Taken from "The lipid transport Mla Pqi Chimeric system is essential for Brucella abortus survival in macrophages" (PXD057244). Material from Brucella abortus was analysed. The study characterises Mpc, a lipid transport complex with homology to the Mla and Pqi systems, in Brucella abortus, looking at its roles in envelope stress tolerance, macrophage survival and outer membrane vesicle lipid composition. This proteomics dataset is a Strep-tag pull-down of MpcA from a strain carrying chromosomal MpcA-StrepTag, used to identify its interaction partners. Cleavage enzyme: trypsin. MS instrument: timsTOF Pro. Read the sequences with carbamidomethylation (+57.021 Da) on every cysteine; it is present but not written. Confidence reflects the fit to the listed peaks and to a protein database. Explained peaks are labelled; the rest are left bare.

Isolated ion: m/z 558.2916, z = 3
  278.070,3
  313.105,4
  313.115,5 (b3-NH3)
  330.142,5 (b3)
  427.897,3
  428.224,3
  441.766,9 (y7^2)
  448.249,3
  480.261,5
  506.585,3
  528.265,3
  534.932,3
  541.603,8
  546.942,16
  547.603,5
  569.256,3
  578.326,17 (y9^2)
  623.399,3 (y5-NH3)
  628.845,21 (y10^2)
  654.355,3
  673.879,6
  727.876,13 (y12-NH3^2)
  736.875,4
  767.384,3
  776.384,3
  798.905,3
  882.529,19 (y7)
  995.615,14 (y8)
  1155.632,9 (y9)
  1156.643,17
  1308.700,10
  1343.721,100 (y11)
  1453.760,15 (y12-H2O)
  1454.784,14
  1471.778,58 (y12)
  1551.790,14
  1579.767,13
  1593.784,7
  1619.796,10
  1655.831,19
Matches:
1. SNQSTCINQRPLVR [very likely]
Calculated mass: 1671.8475 Da
Matched intensity: 61%
Backbone bonds with an ion: 6 of 13
Stretches of unproven order: S1-N2, N8-R14